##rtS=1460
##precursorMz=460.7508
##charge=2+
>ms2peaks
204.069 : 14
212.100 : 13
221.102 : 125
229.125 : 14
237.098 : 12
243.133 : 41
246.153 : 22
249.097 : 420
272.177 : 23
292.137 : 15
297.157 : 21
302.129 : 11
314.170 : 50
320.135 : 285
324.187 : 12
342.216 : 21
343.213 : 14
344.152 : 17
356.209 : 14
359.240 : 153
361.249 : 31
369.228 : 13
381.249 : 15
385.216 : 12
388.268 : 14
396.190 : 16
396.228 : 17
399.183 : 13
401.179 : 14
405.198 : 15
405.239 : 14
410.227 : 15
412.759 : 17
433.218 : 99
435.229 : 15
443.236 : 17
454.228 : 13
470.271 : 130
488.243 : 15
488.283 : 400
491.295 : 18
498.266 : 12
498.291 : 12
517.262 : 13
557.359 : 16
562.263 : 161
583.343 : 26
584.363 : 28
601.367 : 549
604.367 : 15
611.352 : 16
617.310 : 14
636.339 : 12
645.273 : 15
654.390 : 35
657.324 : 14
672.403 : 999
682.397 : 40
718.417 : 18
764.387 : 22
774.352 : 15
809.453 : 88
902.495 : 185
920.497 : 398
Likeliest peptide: (-17.03)-QHALELAR (prob. 99%)
Calculated monoisotopic mass: 919.4876 Da
Precursor mass error: -0.6 ppm
Measured neutral mass: 919.487 Da
Order not fixed by the main ion series: A7-R8
Identified fragments: a2+ (221.102); internal-LE (243.133); y2+ (246.153); b2+ (249.097); a3+ (292.137); b3-H2O+ (302.129); internal-ALE (314.170); b3+ (320.135); y3-NH3+ (342.216); y3+ (359.240); y7-H2O++ (396.228); y7++ (405.239); b4+ (433.218); y4-H2O+ (470.271); y4+ (488.283); b5+ (562.263); y5+ (601.367); y6-H2O+ (654.390); y6+ (672.403); y7+ (809.453); precursor+ (920.497)

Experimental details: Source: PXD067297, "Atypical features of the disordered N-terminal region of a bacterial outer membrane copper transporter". Sample: Caulobacter vibrioides NA1000. Protease: trypsin. Acquired on timsTOF Pro.